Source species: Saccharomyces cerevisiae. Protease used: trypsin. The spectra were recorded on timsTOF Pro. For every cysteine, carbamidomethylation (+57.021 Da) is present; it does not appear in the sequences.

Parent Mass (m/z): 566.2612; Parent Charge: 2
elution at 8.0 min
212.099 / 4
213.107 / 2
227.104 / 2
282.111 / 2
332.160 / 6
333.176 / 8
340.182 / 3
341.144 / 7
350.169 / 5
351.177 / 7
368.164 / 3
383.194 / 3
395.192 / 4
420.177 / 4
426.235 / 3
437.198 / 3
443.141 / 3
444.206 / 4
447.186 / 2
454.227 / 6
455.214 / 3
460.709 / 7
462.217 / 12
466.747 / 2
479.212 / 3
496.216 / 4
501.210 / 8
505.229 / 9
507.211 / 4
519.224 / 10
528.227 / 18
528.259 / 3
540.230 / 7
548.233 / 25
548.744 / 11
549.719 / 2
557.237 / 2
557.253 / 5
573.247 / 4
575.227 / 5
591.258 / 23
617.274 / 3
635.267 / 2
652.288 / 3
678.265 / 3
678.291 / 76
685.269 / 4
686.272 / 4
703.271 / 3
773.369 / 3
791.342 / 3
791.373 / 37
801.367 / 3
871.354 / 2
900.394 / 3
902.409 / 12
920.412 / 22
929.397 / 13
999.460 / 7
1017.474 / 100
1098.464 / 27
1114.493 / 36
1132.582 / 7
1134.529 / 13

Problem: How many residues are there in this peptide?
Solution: 10 residues.

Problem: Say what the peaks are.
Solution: 212.099 b2, 333.176 y3, 340.182 internal-PEL, 341.144 b3, 426.235 a4, 437.198 b4-17, 444.206 y4-18, 454.227 b4, 460.709 y8^2, 462.217 y4, 557.253 precursor-18^2, 573.247 y5-18, 591.258 y5, 652.288 b6-18, 678.291 y6, 773.369 y7-18, 791.373 y7, 902.409 y8-18, 920.412 y8, 999.460 y9-18, 1017.474 y9

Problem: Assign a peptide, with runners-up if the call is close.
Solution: NPELSEEDAK
Assignment confidence: 0.99

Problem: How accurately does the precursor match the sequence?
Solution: The theoretical m/z is 566.2619, which gives an error of -1.1 ppm.